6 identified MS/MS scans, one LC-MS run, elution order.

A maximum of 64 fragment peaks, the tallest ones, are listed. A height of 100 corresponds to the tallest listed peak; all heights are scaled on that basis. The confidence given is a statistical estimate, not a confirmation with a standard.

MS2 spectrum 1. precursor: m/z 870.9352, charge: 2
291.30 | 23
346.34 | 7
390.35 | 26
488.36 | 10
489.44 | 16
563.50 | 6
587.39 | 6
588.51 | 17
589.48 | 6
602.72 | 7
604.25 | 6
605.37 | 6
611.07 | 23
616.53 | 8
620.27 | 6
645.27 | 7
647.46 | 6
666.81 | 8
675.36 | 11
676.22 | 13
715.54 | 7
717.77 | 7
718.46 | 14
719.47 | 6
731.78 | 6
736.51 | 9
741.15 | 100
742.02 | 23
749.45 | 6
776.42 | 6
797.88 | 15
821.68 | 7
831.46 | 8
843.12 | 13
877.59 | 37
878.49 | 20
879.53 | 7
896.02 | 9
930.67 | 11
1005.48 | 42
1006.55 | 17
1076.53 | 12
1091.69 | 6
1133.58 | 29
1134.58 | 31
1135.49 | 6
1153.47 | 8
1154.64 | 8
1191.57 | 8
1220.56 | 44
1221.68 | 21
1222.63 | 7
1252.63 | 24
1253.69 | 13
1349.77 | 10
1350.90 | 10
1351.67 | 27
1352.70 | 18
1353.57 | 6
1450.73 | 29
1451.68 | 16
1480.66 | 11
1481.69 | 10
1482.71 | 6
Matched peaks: 291.30 is y3; 390.35 is y4; 489.44 is y5; 588.51 is y6; 877.59 is y9; 1005.48 is y10; 1076.53 is y11; 1133.58 is y12; 1220.56 is y13; 611.07 is y13 2+; 1349.77 is y14; 675.36 is y14 2+; 1480.66 is y15; 741.15 is y15 2+; 736.51 is b7; 1153.47 is b11; 1252.63 is b12; 1351.67 is b13; 1450.73 is b14; 647.46 is b6-H2O; 718.46 is b7-H2O; 797.88 is y16 2+ or b16 2+; 589.48 is y6 isotope; 719.47 is b7-H2O isotope; 878.49 is y9 isotope; 1221.68 is y13 isotope; 1253.69 is b12 isotope; 1350.90 is y14 isotope; 1352.70 is b13 isotope; 1451.68 is b14 isotope; 1481.69 is y15 isotope
Suggested sequence: FIMESGAKGCEVVVSGK
Probability correct: 90%

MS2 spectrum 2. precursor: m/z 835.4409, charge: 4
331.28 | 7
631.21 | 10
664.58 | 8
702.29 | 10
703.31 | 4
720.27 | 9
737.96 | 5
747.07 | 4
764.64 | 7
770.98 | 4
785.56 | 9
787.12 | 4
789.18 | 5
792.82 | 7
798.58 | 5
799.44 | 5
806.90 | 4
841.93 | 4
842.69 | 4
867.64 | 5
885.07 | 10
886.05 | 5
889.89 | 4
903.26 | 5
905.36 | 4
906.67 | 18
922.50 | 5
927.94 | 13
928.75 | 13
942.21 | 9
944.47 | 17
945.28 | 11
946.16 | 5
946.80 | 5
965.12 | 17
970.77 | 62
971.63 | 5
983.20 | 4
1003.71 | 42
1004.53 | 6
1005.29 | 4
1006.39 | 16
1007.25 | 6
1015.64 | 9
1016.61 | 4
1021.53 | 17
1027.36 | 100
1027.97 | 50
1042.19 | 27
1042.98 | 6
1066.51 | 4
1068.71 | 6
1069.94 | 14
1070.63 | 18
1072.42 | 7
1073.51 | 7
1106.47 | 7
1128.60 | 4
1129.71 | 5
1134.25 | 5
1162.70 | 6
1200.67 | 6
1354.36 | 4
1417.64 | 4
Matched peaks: 631.21 is y5; 702.29 is y6; 944.47 is y8; 1072.42 is y9; 1200.67 is y10; 785.56 is y13 2+; 841.93 is y14 2+; 906.67 is y15 2+; 1042.19 is y18 2+; 1162.70 is y20 2+; 885.07 is y23 3+; 927.94 is y24 3+; 970.77 is y25 3+; 1003.71 is y26 3+; 1027.36 is y27 3+; 1015.64 is b9; 1128.60 is b10; 664.58 is b12 2+; 1134.25 is b20 2+; 942.21 is y16 2+ or b17 2+; 1006.39 is y17 2+ or b18 2+; 1069.94 is b19 2+ or y28 3+; 703.31 is y6 isotope; 945.28 is y8 isotope; 1016.61 is b9 isotope
Suggested sequence: MQAVQEATRLKAEAELLQQQKELAQEQAR
Probability correct: 99%

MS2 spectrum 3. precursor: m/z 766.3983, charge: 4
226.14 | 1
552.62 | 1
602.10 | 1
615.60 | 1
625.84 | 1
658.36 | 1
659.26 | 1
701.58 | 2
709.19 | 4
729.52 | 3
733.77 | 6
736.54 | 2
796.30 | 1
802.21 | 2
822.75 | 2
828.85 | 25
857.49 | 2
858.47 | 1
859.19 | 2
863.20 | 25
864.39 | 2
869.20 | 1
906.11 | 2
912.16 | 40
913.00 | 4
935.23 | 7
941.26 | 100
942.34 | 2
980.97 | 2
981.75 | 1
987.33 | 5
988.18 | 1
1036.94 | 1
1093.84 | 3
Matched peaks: 709.19 is y13 2+; 802.21 is y14 2+; 1093.84 is y19 2+; 729.52 is y19 3+; 828.85 is y22 3+; 863.20 is y23 3+; 912.16 is y24 3+; 941.26 is y25 3+
Suggested sequence: NQSFCPTVNLDKLWTLVSEQTRVNAAK
Probability correct: 90%

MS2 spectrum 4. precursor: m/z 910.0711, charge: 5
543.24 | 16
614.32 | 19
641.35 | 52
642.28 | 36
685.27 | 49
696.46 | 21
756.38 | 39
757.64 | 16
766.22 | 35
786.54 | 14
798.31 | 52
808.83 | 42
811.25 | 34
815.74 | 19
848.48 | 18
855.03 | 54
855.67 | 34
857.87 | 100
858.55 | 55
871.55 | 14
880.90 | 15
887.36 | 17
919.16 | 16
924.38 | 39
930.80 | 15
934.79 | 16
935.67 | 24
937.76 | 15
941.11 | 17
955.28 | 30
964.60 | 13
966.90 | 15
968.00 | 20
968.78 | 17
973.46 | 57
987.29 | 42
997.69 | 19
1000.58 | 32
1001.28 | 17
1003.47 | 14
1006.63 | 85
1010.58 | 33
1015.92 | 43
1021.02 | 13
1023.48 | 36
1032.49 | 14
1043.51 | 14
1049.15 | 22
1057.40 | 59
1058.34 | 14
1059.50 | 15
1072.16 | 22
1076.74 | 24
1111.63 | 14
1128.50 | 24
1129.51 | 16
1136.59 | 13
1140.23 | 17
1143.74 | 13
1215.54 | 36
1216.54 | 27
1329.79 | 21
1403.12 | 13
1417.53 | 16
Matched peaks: 641.35 is y5; 756.38 is y6; 887.36 is y7; 1000.58 is y8; 1057.40 is y9; 1128.50 is y10; 1215.54 is y11; 1417.53 is y13; 855.03 is y23 3+; 1049.15 is y28 3+; 1403.12 is b23 2+; 935.67 is b23 3+; 973.46 is b24 3+; 766.22 is b12 2+ or y14 2+; 1006.63 is y27 3+ or b25 3+; 1058.34 is y9 isotope; 1129.51 is y10 isotope
Suggested sequence: FDVQLKDLEKWQNNLLPSRQFGFIVLTTSAGIMDHEEAR
Probability correct: 90%

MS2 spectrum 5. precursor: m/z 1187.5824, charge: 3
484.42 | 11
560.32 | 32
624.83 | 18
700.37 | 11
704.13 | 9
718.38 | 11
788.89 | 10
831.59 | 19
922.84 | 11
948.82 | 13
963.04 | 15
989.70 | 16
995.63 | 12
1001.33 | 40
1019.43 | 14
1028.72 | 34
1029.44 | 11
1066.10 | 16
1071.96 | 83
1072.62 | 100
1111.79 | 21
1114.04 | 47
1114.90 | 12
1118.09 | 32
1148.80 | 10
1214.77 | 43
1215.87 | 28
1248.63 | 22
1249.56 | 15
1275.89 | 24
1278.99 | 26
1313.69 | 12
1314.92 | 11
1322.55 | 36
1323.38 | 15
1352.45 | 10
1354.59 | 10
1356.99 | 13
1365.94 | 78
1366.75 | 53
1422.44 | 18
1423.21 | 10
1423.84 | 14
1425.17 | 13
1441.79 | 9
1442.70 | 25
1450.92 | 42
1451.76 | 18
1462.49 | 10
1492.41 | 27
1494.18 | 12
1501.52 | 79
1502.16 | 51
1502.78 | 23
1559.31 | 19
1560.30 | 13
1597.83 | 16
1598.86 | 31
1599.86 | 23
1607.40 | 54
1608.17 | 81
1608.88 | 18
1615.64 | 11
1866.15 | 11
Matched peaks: 1248.63 is y11; 624.83 is y11 2+; 788.89 is y14 2+; 963.04 is y17 2+; 1028.72 is y18 2+; 1114.04 is y20 2+; 1214.77 is y22 2+; 1322.55 is y24 2+; 1365.94 is y25 2+; 1422.44 is y26 2+; 948.82 is y26 3+; 1450.92 is y27 2+; 1501.52 is y28 2+; 1001.33 is y28 3+; 1607.40 is y30 2+; 1071.96 is y30 3+; 560.32 is b5; 718.38 is b7; 831.59 is b8; 1441.79 is y27-H2O 2+; 1492.41 is y28-H2O 2+; 700.37 is b7-H2O; 1249.56 is y11 isotope
Suggested sequence: [-17.0265]-QVHPDTGISSKAMGIMNSFVNDIFERIAGEASR
Probability correct: 90%

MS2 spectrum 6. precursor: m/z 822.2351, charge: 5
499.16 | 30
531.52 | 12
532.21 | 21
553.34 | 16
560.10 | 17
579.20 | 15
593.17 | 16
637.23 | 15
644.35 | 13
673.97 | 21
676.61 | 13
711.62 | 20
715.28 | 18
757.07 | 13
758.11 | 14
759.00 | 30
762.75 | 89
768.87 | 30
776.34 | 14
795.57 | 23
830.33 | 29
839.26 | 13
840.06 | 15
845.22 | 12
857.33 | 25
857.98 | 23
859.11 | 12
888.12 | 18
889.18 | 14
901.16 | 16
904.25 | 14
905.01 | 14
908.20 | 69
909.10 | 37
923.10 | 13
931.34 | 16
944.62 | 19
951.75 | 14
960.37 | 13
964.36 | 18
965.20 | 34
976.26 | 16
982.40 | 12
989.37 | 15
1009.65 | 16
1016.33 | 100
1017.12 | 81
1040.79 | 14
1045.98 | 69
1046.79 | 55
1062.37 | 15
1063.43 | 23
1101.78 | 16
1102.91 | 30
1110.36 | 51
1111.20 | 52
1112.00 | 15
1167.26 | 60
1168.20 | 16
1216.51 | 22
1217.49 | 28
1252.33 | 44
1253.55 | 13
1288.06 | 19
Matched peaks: 757.07 is y14 2+; 1045.98 is y19 2+; 1110.36 is y20 2+; 1216.51 is y22 2+; 1016.33 is y28 3+; 1062.37 is b11; 711.62 is b14 2+; 1009.65 is b20 2+
Suggested sequence: GNYSERVGAGAPVYLAAVLEYLTAEILELAGNAARDNKK
Probability correct: 90%

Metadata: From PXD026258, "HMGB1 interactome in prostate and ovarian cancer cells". The biological source of the sample is Homo sapiens. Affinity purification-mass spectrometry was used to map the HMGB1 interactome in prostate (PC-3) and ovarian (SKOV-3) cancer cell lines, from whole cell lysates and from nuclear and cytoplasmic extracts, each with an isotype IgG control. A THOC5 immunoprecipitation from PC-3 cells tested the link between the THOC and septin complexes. For digestion, trypsin was used. Instrument: LTQ Orbitrap Velos; fragmentation: CID. MS2 resolution: low (0.5 m/z tolerance).